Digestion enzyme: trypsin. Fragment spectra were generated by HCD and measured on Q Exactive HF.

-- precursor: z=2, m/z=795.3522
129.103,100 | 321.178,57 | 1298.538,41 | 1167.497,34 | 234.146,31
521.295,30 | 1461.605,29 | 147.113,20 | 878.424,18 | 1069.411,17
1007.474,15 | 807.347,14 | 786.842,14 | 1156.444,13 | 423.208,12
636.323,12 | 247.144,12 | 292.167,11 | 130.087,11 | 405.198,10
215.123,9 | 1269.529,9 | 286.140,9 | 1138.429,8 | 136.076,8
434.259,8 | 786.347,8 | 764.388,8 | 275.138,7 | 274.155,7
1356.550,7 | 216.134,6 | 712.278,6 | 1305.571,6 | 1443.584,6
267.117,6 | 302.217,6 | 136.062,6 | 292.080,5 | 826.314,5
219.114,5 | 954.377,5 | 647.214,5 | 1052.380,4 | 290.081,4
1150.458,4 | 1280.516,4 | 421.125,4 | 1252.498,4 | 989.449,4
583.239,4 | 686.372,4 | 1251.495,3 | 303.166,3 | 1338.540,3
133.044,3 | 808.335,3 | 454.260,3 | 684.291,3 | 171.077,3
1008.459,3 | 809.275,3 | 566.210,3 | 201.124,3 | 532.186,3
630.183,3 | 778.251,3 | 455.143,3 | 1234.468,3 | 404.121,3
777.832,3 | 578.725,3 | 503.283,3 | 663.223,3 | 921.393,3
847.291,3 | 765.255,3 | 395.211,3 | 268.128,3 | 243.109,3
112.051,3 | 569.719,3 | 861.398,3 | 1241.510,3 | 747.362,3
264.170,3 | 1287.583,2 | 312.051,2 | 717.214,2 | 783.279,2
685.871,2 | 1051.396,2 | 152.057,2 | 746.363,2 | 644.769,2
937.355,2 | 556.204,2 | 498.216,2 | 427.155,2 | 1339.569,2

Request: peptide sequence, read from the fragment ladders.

The precursor m/z of 795.3522 at charge 2+ translates to a neutral mass of 1588.690 Da.

y ions in order from the C-terminus, measured from water plus a proton (19.018):
y1 147.113: +128.095 = K
y2 234.146: +87.033 = S
y3 321.178: +87.032 = S
y4 434.259: +113.081 = L/I
y5 521.295: +87.036 = S
y6 636.323: +115.028 = D
y7 764.388: +128.065 = Q
y8 878.424: +114.036 = N
y9 1007.474: +129.050 = E
y10 1167.497: +160.023 = C(+57.02)
y11 1298.538: +131.041 = M
y12 1461.605: +163.067 = Y
MH+ minus the last y ion: 128.09 = K

Reading the b ions from the N-terminus, with a proton (1.007) as the start:
b2 292.167: +291.160 = a gap consistent with K + Y
b3 423.208: +131.041 = M
b4 583.239: +160.031 = C(+57.02)
b5 712.278: +129.039 = E
b7 954.377: +242.099 = a gap consistent with N + Q
b8 1069.411: +115.034 = D
b9 1156.444: +87.033 = S
b10 1269.529: +113.085 = L/I
b11 1356.550: +87.021 = S
b12 1443.584: +87.034 = S
From the last b ion up to MH+ less water: 128.10 = K

Match = KYMC(cam)ENQDSISSK, mass (calc.) = 1588.686 Da. The masses do not tell L from I, so that choice is not read from the ladders.

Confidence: 99%
Ions assigned: 129.10 = y1-H2O+ | 130.09 = y1-NH3+ | 133.04 = imm(C(cam)) | 136.08 = imm(Y) | 147.11 = y1+ | 201.12 = internal SI | 216.13 = y2-H2O+ | 234.15 = y2+ | 243.11 = internal NQ | 264.17 = a2+ | 274.16 = b2-H2O+ | 275.14 = b2-NH3+ | 290.08 = internal C(cam)E | 292.08 = internal MC(cam) | 292.17 = b2+ | 303.17 = y3-H2O+ | 321.18 = y3+ | 395.21 = a3+ | 405.20 = b3-H2O+ | 421.13 = internal MC(cam)E | 423.21 = b3+ | 434.26 = y4+ | 455.14 = internal YMC(cam) | 503.28 = y5-H2O+ | 521.30 = y5+ | 532.19 = internal C(cam)ENQ | 566.21 = b4-NH3+ | 569.72 = b9-H2O++ | 578.73 = b9++ | 583.24 = b4+ | 636.32 = y6+ | 684.29 = a5+ | 712.28 = b5+ | 747.36 = y7-NH3+ | 764.39 = y7+ | 786.35 = precursor-H2O++ | 786.84 = precursor-NH3++ | 861.40 = y8-NH3+ | 878.42 = y8+ | 937.36 = b7-NH3+ | 954.38 = b7+ | 989.45 = y9-H2O+ | 1007.47 = y9+ | 1051.40 = b8-H2O+ | 1052.38 = b8-NH3+ | 1069.41 = b8+ | 1138.43 = b9-H2O+ | 1156.44 = b9+ | 1167.50 = y10+ | 1252.50 = b10-NH3+ | 1269.53 = b10+ | 1298.54 = y11+ | 1338.54 = b11-H2O+ | 1356.55 = b11+ | 1443.58 = b12+ | 1461.61 = y12+